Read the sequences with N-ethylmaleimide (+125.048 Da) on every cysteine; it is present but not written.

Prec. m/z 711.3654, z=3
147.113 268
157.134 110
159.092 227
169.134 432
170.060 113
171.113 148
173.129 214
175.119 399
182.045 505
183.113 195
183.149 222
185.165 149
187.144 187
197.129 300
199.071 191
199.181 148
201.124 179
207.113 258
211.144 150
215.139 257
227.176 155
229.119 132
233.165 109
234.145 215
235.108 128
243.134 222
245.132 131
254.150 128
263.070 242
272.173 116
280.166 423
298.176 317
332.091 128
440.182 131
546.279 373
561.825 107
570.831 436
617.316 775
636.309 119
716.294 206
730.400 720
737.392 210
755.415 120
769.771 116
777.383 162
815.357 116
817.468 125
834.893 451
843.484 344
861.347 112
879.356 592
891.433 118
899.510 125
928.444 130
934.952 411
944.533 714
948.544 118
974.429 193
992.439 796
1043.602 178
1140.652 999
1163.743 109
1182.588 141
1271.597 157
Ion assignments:
m/z 175.119: y1 +R
m/z 546.279: y4 +SFH
m/z 617.316: y5 +A
m/z 730.400: y6 +I
m/z 843.484: y7 +L
m/z 944.533: y8 +T
m/z 1043.602: y9 +V
m/z 1140.652: y10 +P
m/z 570.831: y10^2+
m/z 171.113: b1 +(ac)-K
m/z 716.294: b6
m/z 879.356: b7 +Y
m/z 440.182: b7^2+
m/z 992.439: b8 +I
m/z 561.825: y10-18^2+
m/z 254.150: b2-64
m/z 815.357: b7-64
m/z 861.347: b7-18
m/z 928.444: b8-64
m/z 974.429: b8-18
m/z 1271.597: b11-18
m/z 636.309: b11-18^2+
m/z 169.134: int. PV-28
m/z 173.129: int. VT-28
m/z 183.113: int. VT-18
m/z 183.149: int. IP-28
m/z 187.144: int. TL-28
m/z 197.129: int. PV
m/z 199.181: int. LI-28
m/z 201.124: int. VT
m/z 207.113: int. SF-28
m/z 211.144: int. IP
m/z 215.139: int. TL
m/z 227.176: int. LI
m/z 235.108: int. SF
m/z 263.070: int. M(ox)D
m/z 280.166: int. PVT-18
m/z 298.176: int. PVT
Interpretation: (ac)-KM(ox)DPEGYIPVTLIASFHR [good, 85%]; or none of these [speculative, 15%]
Modified residues: acetylation on the N-terminus and oxidation on M2
Elemental formula: C97H150N24O28S
Calculated mass: 2131.0772 Da
Precursor mass error: -1.3 ppm
Stretches of unproven order: M2-G6, S15-H17

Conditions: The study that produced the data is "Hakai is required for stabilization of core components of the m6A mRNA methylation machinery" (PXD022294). Biological source: Drosophila melanogaster. Sample details: strain: S2R+; material: cells; genotype: control knockdown (lacZ dsRNA). Proteolysis was carried out with trypsin. Acquired on Q Exactive Plus with HCD.